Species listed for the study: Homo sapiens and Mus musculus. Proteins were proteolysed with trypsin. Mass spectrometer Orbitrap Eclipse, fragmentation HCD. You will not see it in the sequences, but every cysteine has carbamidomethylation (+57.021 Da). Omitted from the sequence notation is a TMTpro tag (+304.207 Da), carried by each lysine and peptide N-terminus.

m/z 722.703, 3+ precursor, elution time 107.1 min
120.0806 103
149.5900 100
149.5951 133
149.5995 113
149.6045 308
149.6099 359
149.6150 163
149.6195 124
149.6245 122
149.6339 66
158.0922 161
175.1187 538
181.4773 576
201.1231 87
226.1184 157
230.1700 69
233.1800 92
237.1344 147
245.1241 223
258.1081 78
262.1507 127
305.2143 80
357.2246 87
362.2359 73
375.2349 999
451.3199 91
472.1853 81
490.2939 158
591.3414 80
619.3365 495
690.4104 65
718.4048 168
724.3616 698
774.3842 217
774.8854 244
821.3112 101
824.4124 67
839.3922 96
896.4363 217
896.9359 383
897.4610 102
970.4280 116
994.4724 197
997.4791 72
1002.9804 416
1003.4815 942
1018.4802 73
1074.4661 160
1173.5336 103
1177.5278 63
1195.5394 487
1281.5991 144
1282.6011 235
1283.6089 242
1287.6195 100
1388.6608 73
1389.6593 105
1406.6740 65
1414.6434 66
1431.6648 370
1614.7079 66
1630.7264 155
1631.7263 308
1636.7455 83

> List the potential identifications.
1. GQEVPRPQMDFSDLSR, secure

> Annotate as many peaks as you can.
175.1187,y1
262.1507,y2
375.2349,y3
724.3616,y6
839.3922,y7
970.4280,y8
1195.5394,y10
774.3842,y13²⁺
362.2359,b1
490.2939,b2
619.3365,b3
718.4048,b4
896.4363,b13²⁺
158.0922,y1-NH3
245.1241,y2-NH3
357.2246,y3-H2O
1177.5278,y10-H2O
1431.6648,y12-NH3
591.3414,a3
690.4104,a4
201.1231,int LS
226.1184,int PQ
258.1081,int QE
472.1853,int PQMD
120.0806,imm F
305.2143,tag ion
774.8854,y13²⁺ iso1
896.9359,b13²⁺ iso1

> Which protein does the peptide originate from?
P2X purinoceptor 7 (P2rx7, Q9Z1M0, Mus musculus), residues 426 to 441.